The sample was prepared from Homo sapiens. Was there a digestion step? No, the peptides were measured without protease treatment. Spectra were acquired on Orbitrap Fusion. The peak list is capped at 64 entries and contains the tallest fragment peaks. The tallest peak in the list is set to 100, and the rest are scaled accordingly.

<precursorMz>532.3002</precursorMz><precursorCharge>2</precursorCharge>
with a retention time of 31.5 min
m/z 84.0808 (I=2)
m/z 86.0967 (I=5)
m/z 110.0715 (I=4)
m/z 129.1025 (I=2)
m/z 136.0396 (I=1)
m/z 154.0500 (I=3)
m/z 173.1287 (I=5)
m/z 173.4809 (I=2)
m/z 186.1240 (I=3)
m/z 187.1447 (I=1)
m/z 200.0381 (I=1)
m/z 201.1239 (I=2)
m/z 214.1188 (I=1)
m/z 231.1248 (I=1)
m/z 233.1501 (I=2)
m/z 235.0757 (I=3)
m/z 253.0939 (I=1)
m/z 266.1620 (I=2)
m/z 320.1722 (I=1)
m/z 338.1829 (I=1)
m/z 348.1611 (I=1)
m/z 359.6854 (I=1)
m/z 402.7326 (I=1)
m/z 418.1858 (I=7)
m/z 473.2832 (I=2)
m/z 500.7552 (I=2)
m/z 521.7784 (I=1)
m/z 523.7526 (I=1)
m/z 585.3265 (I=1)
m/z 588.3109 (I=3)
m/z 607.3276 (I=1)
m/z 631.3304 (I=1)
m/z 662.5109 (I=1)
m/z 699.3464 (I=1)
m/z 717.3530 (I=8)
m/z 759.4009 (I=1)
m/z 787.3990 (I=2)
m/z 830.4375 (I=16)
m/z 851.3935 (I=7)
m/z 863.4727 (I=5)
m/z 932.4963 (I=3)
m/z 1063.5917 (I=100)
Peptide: SIHKHDITL
Conf.: good, 90%
Other possibilities: n/a
Mods: none
Calculated mass: 1062.5822 Da
Mass error: +3.4 ppm
Explained intensity: 63%
Bond coverage: 5 of 8
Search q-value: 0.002
Protein: Leucine zipper protein 1 (LUZP1, Q86V48)
Observed mass: 1062.586 Da
Order not fixed by the main ion series: S1-I2, K4-D6
Peak annotations:
m/z 84.0808 (I=2) = Imm-K-17
m/z 86.0967 (I=5) = Imm-L/I
m/z 110.0715 (I=4) = Imm-H
m/z 129.1025 (I=2) = n/a
m/z 136.0396 (I=1) = n/a
m/z 154.0500 (I=3) = n/a
m/z 173.1287 (I=5) = a2
m/z 173.4809 (I=2) = n/a
m/z 186.1240 (I=3) = n/a
m/z 187.1447 (I=1) = n/a
m/z 200.0381 (I=1) = n/a
m/z 201.1239 (I=2) = b2
m/z 214.1188 (I=1) = n/a
m/z 231.1248 (I=1) = n/a
m/z 233.1501 (I=2) = y2
m/z 235.0757 (I=3) = n/a
m/z 253.0939 (I=1) = n/a
m/z 266.1620 (I=2) = n/a
m/z 320.1722 (I=1) = b3-18
m/z 338.1829 (I=1) = b3
m/z 348.1611 (I=1) = n/a
m/z 359.6854 (I=1) = b6(2+)
m/z 402.7326 (I=1) = n/a
m/z 418.1858 (I=7) = n/a
m/z 473.2832 (I=2) = n/a
m/z 500.7552 (I=2) = n/a
m/z 521.7784 (I=1) = n/a
m/z 523.7526 (I=1) = n/a
m/z 585.3265 (I=1) = b5-18
m/z 588.3109 (I=3) = n/a
m/z 607.3276 (I=1) = n/a
m/z 631.3304 (I=1) = n/a
m/z 662.5109 (I=1) = n/a
m/z 699.3464 (I=1) = n/a
m/z 717.3530 (I=8) = n/a
m/z 759.4009 (I=1) = n/a
m/z 787.3990 (I=2) = n/a
m/z 830.4375 (I=16) = n/a
m/z 851.3935 (I=7) = n/a
m/z 863.4727 (I=5) = y7
m/z 932.4963 (I=3) = b8
m/z 1063.5917 (I=100) = prec
Probable co-eluting peptide: SM[Oxidation]LEDVQRA (2+, m/z 532.76): b2 = 235.0757; b3 = 348.1611; y4 = 473.2832; y5 = 588.3109; y6 = 717.3530; y7 = 830.4375